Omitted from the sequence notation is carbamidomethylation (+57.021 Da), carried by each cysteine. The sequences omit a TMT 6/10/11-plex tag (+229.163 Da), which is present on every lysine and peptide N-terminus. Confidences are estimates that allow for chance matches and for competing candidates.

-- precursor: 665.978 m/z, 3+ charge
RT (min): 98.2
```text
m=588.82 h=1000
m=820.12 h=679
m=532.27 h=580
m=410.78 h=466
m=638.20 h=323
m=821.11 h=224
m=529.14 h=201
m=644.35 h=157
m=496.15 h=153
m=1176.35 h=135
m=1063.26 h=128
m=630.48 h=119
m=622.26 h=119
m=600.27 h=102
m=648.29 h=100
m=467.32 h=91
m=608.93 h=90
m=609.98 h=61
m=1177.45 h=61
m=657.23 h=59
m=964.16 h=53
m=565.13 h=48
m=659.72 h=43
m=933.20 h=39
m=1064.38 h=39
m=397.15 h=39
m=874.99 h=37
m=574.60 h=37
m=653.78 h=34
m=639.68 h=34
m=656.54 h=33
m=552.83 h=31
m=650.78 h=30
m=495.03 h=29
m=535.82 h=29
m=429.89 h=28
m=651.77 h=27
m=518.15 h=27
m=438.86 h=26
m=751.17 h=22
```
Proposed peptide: MMDLEDVIPLDCCR
How sure: 90%
Alternatives: none close
PTMs: only the fixed ones
Theoretical neutral mass: 1994.9137 Da
Intensity explained: 66%
Bonds covered: 5 of 13
Source protein: Ubiquitin carboxyl-terminal hydrolase 47 (Usp47, Q8BY87)
Location: 644-657
Order not shown by the fragments: M1-E5, P9-D11, C12-R14
Assignments:
y3 +CCR 495.03
y6 +PLD 820.12
y6^2 410.78
y7 +I 933.20
y7^2 467.32
y9^2 +DV 574.60
b6 964.16
b7 +V 1063.26
b7^2 532.27
b8 +I 1176.35
b8^2 588.82
b11^2 +PLD 751.17
y9-H2O^2 565.13
y6 13C 821.11
b7 13C 1064.38
b8 13C 1177.45

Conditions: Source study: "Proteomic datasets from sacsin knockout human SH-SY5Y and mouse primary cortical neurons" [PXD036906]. Organism(s): Mus musculus. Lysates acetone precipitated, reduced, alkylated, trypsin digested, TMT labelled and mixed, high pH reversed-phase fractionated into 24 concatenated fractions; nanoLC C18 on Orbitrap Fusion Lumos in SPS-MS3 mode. Digestion enzyme: trypsin. These are CID spectra. Fragment masses are of low resolution, good to about 0.5 m/z.